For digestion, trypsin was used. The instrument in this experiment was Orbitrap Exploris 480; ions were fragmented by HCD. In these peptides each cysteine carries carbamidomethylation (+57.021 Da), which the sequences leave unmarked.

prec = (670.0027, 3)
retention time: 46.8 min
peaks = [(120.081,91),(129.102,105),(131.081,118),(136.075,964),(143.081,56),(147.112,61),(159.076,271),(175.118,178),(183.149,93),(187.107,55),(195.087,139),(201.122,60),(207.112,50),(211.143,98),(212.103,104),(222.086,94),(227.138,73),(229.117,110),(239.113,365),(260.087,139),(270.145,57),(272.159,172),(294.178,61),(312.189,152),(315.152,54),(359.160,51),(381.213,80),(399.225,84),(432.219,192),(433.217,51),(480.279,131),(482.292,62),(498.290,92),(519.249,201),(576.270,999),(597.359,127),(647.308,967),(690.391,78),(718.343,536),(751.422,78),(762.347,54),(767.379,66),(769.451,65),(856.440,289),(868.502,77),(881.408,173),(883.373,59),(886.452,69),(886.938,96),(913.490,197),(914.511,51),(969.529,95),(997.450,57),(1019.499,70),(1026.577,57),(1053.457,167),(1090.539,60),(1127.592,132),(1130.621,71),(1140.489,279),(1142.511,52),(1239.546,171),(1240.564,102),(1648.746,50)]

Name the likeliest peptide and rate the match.
SALPLTSVVSGDYAAGSGAER
Probability correct: 0.99

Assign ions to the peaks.
ion	m/z
y(1)	175.118
y(4)	432.219
y(5)	519.249
y(6)	576.270
y(7)	647.308
y(8)	718.343
y(9)	881.408
y(11)	1053.457
y(12)	1140.489
y(13)	1239.546
b(2)	159.076
b(3)	272.159
b(5)	482.292
b(9)	868.502
b(12)	1127.592
y(7)-H2O++	315.152
b(8)-H2O	751.422
a(2)	131.081
int AA	143.081
int LP-CO	183.149
int SV	187.107
int LP	211.143
int SGD	260.087
int PLT-H2O	294.178
int PLT	312.189
int PLTS	399.225
int PLTSV	498.290
int PLTSVV	597.359
imm. Y	136.075

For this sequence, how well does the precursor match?
Error -2.3 ppm vs. calculated m/z 670.0042.

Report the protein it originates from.
E3 ubiquitin-protein ligase hecd-1 (hecd-1, V6CLA2), residues 320 to 340.

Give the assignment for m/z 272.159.
Ion: b(3). m/z: 272.159. Corresponds to the first 3 residues (SAL), charge 1+.